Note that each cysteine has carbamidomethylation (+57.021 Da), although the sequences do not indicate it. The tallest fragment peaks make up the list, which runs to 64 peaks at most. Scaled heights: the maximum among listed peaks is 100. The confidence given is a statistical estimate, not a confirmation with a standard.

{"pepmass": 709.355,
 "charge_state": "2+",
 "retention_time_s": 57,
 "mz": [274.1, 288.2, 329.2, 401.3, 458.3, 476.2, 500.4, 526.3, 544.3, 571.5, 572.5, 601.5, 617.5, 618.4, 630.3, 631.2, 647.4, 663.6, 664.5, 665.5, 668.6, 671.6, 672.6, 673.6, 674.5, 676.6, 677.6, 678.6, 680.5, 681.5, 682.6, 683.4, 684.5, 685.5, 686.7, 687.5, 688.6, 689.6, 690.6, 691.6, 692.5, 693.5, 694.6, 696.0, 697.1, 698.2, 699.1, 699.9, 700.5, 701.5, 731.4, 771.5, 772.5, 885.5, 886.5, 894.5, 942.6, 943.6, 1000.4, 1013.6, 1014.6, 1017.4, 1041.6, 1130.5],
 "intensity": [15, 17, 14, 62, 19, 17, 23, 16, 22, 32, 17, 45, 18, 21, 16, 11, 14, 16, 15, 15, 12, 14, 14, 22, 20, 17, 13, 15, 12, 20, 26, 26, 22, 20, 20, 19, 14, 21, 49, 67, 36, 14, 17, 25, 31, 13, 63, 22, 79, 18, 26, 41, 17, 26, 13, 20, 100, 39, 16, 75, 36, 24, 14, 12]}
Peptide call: SEGMAGNAEAVILR (0.99)
Mods: none; Elemental formula: C58H100N18O21S; Monoisotopic mass: 1416.7031 Da; Neutral mass: 1416.695 Da
Peak assignments: 288.2 = y2, 401.3 = y3, 500.4 = y4, 571.5 = y5, 771.5 = y7, 885.5 = y8, 942.6 = y9, 1013.6 = y10, 601.5 = y12²⁺, 274.1 = b3, 476.2 = b5, 1017.4 = b11, 1130.5 = b12, 458.3 = b5-H2O, 630.3 = b7-NH3, 1000.4 = b11-NH3, 772.5 = y7 M+1, 886.5 = y8 M+1, 943.6 = y9 M+1, 1014.6 = y10 M+1

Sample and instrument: For digestion, trypsin was used. These spectra were measured on LTQ Orbitrap Velos. Expect fragment mass errors of up to 0.5 m/z.